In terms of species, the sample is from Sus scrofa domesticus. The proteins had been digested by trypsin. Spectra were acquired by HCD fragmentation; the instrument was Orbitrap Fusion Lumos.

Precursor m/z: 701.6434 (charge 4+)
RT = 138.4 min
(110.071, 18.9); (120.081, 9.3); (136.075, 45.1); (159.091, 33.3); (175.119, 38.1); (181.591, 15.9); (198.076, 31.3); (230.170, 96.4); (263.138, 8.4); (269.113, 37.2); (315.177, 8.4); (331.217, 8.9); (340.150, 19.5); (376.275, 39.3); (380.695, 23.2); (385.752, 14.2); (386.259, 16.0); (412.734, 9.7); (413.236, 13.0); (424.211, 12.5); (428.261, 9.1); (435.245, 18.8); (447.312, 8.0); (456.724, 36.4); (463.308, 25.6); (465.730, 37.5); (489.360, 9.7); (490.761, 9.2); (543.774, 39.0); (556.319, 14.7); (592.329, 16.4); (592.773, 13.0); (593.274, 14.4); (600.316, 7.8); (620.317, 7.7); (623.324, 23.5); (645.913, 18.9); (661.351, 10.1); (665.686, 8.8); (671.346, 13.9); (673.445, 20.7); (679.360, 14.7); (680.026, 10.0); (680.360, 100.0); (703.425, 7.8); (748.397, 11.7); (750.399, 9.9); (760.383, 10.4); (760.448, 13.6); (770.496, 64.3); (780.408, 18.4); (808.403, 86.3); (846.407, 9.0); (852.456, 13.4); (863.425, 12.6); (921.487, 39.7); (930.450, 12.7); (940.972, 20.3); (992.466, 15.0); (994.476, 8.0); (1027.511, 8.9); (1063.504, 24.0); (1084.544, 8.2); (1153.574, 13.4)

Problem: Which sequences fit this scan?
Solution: (+229.16)-TFNSELYSLNDYK(+229.16)PPISK(+229.16)
Certainty: secure

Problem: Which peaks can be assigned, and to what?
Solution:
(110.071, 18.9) unassigned; (120.081, 9.3) F immonium; (136.075, 45.1) Y immonium; (159.091, 33.3) unassigned; (175.119, 38.1) unassigned; (181.591, 15.9) unassigned; (198.076, 31.3) unassigned; (230.170, 96.4) whole tag; (263.138, 8.4) unassigned; (269.113, 37.2) unassigned; (315.177, 8.4) unassigned; (331.217, 8.9) b1; (340.150, 19.5) unassigned; (376.275, 39.3) y1; (380.695, 23.2) unassigned; (385.752, 14.2) y5++; (386.259, 16.0) unassigned; (412.734, 9.7) unassigned; (413.236, 13.0) unassigned; (424.211, 12.5) unassigned; (428.261, 9.1) unassigned; (435.245, 18.8) unassigned; (447.312, 8.0) unassigned; (456.724, 36.4) unassigned; (463.308, 25.6) y2; (465.730, 37.5) unassigned; (489.360, 9.7) unassigned; (490.761, 9.2) unassigned; (543.774, 39.0) unassigned; (556.319, 14.7) unassigned; (592.329, 16.4) b3; (592.773, 13.0) unassigned; (593.274, 14.4) unassigned; (600.316, 7.8) unassigned; (620.317, 7.7) unassigned; (623.324, 23.5) unassigned; (645.913, 18.9) y7++; (661.351, 10.1) b4-H2O; (665.686, 8.8) unassigned; (671.346, 13.9) unassigned; (673.445, 20.7) y4; (679.360, 14.7) b4; (680.026, 10.0) unassigned; (680.360, 100.0) unassigned; (703.425, 7.8) y8++; (748.397, 11.7) unassigned; (750.399, 9.9) internal-NDYK(+229.16); (760.383, 10.4) unassigned; (760.448, 13.6) y9++; (770.496, 64.3) y5; (780.408, 18.4) a5; (808.403, 86.3) b5; (846.407, 9.0) unassigned; (852.456, 13.4) unassigned; (863.425, 12.6) unassigned; (921.487, 39.7) b6; (930.450, 12.7) unassigned; (940.972, 20.3) unassigned; (992.466, 15.0) unassigned; (994.476, 8.0) unassigned; (1027.511, 8.9) unassigned; (1063.504, 24.0) unassigned; (1084.544, 8.2) b7; (1153.574, 13.4) b8-H2O

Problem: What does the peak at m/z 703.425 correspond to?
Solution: The peak at m/z 703.425 is the ion y8++, which here means the last 8 residues (DYKPPISK), charge 2+.

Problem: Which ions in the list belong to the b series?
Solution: b1, b3, b4, b5, b6 and b7.

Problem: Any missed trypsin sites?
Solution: No site was missed.